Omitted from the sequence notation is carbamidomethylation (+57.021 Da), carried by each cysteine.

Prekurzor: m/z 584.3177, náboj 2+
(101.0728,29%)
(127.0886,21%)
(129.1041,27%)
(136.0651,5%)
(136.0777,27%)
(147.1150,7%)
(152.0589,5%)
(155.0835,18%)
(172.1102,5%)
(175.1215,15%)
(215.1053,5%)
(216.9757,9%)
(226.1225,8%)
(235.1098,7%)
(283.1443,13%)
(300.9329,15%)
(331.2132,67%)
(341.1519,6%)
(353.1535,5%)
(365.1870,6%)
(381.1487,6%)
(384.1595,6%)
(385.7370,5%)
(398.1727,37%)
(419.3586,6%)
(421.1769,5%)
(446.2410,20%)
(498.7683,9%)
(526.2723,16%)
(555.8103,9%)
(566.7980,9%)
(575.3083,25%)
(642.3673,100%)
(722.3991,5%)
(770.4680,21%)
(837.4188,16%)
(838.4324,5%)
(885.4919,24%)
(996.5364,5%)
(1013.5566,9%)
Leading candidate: GPQDKPVN(deam)GVR [very high, 99%]
Modifications: deamidation on N8 | Elemental formula: C49H82N16O17 | Error: +14.1 ppm | Share of listed intensity explained: 76% | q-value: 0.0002 | From protein: Peptidyl-prolyl cis-trans isomerase (CKN69_05290, A0A2R8A264) | Taxon: Carnobacterium divergens | Precursor neutral mass: 1166.621 Da
Annotated peaks:
101.0728  imm(Q)
127.0886  a2
155.0835  b2
175.1215  y1
215.1053  int VN(deam)
226.1225  int PQ
283.1443  b3
331.2132  y3
341.1519  int PQD
381.1487  b4-NH3
385.7370  y7++
398.1727  b4
446.2410  y4
498.7683  y9-NH3++
526.2723  b5
555.8103  y10++
575.3083  precursor-H2O++
642.3673  y6
722.3991  b7
770.4680  y7
837.4188  b8
885.4919  y8
996.5364  y9-NH3
1013.5566  y9

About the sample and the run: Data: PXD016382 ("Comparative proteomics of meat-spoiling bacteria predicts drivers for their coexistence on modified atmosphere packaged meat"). Experimental condition: material: bacterial cells; medium: meat simulation medium; time: exponential growth phase. Enzyme used for proteolysis: trypsin. Fragmentation: HCD; instrument: Q Exactive HF-X.